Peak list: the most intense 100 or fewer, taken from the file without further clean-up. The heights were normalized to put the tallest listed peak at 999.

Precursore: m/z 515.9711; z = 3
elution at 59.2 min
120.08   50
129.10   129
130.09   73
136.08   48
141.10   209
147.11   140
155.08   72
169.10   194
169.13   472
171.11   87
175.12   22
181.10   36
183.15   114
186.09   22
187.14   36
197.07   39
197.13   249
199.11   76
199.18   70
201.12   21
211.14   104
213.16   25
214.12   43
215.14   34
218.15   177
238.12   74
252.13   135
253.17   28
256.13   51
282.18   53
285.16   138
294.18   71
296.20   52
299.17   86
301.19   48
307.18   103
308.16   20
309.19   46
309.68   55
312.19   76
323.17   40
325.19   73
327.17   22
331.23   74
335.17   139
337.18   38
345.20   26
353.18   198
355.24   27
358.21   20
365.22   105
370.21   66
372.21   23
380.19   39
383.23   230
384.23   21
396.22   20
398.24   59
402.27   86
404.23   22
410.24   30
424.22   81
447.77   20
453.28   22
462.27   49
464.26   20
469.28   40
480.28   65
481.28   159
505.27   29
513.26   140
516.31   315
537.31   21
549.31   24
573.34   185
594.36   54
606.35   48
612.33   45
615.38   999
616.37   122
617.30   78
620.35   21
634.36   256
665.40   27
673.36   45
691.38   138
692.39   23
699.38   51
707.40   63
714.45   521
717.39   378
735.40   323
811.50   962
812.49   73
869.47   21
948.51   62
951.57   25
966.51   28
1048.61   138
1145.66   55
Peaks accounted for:
147.11 y1
218.15 y2
331.23 y3
402.27 y4
615.38 y6
714.45 y7
811.50 y8
169.10 b2
282.18 b3
383.23 b4
480.28 b5
634.36 b7
735.40 b8
129.10 y1-H2O
130.09 y1-NH3
201.12 y2-NH3
447.77 y9-H2O++
951.57 y10-H2O
1048.61 y11-H2O
1145.66 y12-H2O
573.34 y12-H2O++
365.22 b4-H2O
717.39 b8-H2O
141.10 a2
355.24 a4
707.40 a8
155.08 PG internal
169.13 PV-CO internal
171.11 TP-CO internal
181.10 TP-H2O internal
183.15 PL-CO internal
186.09 NA internal
187.14 LT-CO internal
197.13 PV internal
199.11 TP internal
211.14 PL internal
214.12 VN internal
215.14 LT internal
238.12 PGT-H2O internal
252.13 PPG internal
256.13 PGT internal
285.16 VNA internal
294.18 PLT-H2O internal
296.20 PVV internal
299.17 NAL internal
312.19 PLT internal
353.18 TPPG internal
370.21 NALA internal
384.23 VVNA internal
398.24 VNAL internal
410.24 PVVN internal
481.28 PVVNA internal
Top candidate: APLTPPGTPVVNALAK
Reliability: 99%
Error: -0.7 ppm; Matched intensity: 76%; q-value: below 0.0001; Source protein: inositol-3-phosphate synthase (SMACR_06543, A0A8S8ZXD5); Observed mass: 1544.891 Da; Order not fixed by the main ion series: A1-P2, P6-G7, V11-N12

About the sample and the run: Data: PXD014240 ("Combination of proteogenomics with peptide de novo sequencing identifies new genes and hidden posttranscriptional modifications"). Species sampled: Sordaria macrospora. The sample: strain: R19027 (wild type); genotype: wild type; genome: PRJNA391581; material: mycelium; time: 7 days; medium: BMM liquid medium; method: trypsin digestion, pH 8. Peptides were generated by digestion with trypsin.